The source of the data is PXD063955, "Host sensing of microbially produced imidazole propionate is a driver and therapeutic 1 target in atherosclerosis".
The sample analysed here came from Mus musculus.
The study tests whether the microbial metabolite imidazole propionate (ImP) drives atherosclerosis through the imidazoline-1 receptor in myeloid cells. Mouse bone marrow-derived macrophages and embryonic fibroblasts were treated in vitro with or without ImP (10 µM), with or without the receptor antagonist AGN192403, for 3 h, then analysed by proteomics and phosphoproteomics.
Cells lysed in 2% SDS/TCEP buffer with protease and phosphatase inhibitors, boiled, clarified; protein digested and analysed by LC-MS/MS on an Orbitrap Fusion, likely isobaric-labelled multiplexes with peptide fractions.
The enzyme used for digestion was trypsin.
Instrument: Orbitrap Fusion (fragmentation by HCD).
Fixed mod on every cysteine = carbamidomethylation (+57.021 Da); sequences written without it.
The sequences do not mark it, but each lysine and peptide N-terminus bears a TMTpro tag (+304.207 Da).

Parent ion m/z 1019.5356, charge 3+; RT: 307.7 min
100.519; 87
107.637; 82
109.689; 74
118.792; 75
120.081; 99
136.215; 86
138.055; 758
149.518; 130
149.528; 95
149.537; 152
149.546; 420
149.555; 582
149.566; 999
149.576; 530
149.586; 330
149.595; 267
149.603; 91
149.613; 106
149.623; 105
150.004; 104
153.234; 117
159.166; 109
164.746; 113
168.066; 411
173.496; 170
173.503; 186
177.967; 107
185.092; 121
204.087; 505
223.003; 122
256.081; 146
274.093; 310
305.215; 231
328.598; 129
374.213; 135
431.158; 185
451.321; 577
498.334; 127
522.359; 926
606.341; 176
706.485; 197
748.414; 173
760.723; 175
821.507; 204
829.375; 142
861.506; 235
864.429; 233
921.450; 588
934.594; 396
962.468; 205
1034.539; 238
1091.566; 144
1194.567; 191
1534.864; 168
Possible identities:
1. TEAEEGLCLSQPSMDGILDAIAK, firm
Modifications: only the fixed ones | Calculated monoisotopic mass: 3055.5703 Da | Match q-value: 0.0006 | Protein's organism: Mus musculus | Residues whose order the peaks leave open: T1-A3, L9-Q11, P12-I17, A20-I21
Assigned peaks: 305.22 intact tag, 431.16 int PSMD, 451.32 y1, 522.36 y2, 606.34 b3, 706.49 y4, 821.51 y5, 864.43 b5, 921.45 b6, 934.59 y6, 1034.54 b7, 1194.57 b8, 1534.86 y12